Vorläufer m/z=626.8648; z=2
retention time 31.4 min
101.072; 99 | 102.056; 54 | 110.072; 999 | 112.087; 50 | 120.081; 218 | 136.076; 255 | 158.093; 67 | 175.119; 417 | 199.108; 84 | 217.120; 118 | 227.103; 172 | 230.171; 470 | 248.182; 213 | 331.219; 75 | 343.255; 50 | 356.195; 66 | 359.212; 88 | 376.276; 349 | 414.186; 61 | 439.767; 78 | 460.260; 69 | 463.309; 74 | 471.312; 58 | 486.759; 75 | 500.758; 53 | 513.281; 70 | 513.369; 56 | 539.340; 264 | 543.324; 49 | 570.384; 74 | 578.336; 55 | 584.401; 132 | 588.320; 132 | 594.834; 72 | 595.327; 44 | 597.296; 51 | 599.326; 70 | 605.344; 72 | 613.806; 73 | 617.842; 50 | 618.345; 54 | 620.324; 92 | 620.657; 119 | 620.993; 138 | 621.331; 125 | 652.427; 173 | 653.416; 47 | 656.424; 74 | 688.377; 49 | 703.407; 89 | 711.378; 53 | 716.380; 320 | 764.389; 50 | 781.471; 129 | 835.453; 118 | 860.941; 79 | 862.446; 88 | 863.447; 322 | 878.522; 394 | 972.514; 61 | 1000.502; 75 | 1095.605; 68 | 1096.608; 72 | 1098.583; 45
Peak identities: 175.12 -> y1 | 460.26 -> y4 | 359.21 -> b1 | 543.32 -> b3 | 656.42 -> b4 | 158.09 -> y1-NH3 | 331.22 -> a1 | 618.35 -> p-NH3^2 | 102.06 -> imm. E | 110.07 -> imm. H | 112.09 -> imm. R-NH3 | 230.17 -> tag ion
Possible identities:
  [TMT6plex]-EIAIHIGDR (0.95)
Mods: a TMT 6/10/11-plex tag on the N-terminus | Calculated mass: 1251.7138 Da | Error: +1.0 ppm | Matched intensity: 29% | Bonds covered: 5 of 8 | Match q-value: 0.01 | Protein's organism: Rattus norvegicus

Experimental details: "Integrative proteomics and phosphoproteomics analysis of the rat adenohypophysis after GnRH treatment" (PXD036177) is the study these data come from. The biological material was derived from Rattus norvegicus. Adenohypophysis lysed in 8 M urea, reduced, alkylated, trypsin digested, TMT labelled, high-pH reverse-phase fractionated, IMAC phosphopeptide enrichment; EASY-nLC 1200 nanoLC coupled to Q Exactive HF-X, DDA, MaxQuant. Recorded for this sample: material: adenohypophysis; multiplexed conditions: negative control and GnRH (gonadorelin) treated. The enzyme used for digestion was trypsin. Fragmentation | HCD.